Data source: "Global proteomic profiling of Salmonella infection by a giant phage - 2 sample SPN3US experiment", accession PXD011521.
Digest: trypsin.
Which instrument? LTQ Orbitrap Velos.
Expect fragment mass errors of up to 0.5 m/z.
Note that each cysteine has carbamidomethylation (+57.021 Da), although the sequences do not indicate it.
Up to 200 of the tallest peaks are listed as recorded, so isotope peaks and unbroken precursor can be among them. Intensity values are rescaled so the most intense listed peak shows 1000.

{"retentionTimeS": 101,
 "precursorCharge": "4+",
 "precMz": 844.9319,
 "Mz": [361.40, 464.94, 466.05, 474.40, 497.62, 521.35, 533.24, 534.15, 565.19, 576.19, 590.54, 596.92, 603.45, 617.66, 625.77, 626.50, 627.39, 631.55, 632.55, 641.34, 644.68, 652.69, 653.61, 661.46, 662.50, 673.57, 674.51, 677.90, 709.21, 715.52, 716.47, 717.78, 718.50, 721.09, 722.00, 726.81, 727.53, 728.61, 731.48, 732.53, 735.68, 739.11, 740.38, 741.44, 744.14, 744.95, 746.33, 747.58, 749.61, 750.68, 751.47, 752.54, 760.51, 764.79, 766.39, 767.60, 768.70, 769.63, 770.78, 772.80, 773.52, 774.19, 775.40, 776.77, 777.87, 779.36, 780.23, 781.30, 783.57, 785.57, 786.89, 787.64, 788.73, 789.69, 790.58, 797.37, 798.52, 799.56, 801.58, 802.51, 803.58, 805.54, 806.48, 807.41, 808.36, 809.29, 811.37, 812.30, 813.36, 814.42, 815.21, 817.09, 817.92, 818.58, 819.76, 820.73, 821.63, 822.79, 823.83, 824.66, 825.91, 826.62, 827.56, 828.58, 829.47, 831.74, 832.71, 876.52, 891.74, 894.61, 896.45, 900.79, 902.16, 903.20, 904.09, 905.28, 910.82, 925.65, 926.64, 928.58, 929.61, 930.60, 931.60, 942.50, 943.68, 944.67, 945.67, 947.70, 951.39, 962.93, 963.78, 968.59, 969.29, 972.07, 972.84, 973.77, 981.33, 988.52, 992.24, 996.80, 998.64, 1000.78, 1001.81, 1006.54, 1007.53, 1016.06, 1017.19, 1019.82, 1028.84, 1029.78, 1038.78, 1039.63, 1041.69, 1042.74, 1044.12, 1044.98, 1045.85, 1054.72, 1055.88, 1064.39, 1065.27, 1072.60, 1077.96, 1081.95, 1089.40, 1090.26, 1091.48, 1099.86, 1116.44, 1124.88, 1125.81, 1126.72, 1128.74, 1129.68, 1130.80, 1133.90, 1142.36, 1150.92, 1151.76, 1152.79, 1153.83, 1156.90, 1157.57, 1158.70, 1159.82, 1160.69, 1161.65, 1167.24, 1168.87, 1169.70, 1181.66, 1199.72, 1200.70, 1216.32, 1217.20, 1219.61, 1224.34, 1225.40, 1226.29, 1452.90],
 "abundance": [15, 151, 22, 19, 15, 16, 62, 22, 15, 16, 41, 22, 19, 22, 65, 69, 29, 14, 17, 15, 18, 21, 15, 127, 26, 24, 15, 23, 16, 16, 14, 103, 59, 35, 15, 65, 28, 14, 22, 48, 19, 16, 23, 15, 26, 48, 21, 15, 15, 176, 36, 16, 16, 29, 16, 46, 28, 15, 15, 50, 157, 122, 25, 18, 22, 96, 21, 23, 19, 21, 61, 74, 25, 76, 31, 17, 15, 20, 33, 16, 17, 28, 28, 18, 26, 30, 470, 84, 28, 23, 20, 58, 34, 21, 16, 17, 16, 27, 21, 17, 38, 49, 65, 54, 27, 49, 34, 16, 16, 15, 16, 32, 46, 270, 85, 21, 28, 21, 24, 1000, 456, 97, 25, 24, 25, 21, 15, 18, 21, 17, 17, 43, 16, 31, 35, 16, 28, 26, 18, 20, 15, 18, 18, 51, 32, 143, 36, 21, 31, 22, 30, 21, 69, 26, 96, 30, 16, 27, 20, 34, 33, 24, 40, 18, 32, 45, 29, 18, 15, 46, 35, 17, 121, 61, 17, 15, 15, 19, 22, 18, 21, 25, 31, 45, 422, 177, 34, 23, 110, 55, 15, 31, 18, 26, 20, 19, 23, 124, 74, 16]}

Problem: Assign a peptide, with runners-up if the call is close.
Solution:
1. HHQTYVNNANAALE(+14.02)NLPEFASLPVEELITK, 0.85

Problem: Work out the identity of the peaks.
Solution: 464.94 is y(8)++, 661.46 is b(12)++, 717.78 is b(13)++, 732.53 is y(6)+, 750.68 is b(20)+++, 779.36 is b(21)+++, 903.20 is b(16)++, 928.58 is y(8)+, 929.61 is y(8)+ isotope, 1016.06 is b(18)++, 1041.69 is y(9)+, 1042.74 is y(9)+ isotope, 1044.12 is b(28)+++, 1128.74 is y(10)+, 1129.68 is y(10)+ isotope, 1159.82 is b(21)-H2O++, 1168.87 is b(21)++, 1199.72 is y(11)+, 1200.70 is y(11)+ isotope, 1225.40 is b(22)++

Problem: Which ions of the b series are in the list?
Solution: b12, b13, b16, b18, b20, b21, b22 and b28.

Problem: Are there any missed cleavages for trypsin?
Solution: No site was missed.

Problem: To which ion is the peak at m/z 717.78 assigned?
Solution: m/z 717.78 = b(13)++; the first 13 residues (HHQTYVNNANAAL), charge 2+.

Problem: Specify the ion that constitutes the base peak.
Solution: The signal at m/z 928.58 is annotated y(8)+: the last 8 residues (PVEELITK), charge 1+.